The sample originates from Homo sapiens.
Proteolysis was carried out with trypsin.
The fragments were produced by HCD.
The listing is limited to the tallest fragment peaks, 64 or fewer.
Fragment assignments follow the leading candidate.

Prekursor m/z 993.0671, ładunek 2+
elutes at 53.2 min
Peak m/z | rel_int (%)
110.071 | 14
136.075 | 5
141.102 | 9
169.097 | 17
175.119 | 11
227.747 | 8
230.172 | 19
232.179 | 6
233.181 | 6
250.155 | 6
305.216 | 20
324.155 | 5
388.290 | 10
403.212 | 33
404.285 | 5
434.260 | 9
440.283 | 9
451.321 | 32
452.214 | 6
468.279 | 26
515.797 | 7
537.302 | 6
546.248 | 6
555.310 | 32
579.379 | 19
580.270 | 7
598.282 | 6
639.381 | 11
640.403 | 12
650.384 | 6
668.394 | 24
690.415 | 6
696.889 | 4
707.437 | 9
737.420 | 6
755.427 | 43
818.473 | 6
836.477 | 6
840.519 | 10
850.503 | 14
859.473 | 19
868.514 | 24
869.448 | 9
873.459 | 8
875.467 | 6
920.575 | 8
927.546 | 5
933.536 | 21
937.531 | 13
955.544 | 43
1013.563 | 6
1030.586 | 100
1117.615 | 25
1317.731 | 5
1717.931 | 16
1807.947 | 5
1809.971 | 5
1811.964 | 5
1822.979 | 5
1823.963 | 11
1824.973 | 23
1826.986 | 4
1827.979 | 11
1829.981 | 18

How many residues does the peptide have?
12 residues.

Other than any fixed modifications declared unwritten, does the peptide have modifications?
Yes, it is modified: a TMTpro tag on the N-terminus and a TMTpro tag on K12.

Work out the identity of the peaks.
immonium Y 136.075, whole tag 305.216, int. PPE 324.155, a1 440.283, y1 451.321, int. PPEQ 452.214, b1 468.279, y6 2+ 515.797, b2-H2O 537.302, b2 555.310, y2 579.379, int. PPEQQ 580.270, a3 640.403, b3-H2O 650.384, b3 668.394, y3-NH3 690.415, y3 707.437, b4-H2O 737.420, b4 755.427, y4-H2O 818.473, y4 836.477, a5 840.519, b5-H2O 850.503, b5 868.514, a6 927.546, y5 933.536, b6-H2O 937.531, b6 955.544, y6-NH3 1013.563, y6 1030.586, y7 1117.615, y9 1317.731

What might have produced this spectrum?
(tmtpro)-YSISLSPPEQQK(tmtpro)
Reliability: confident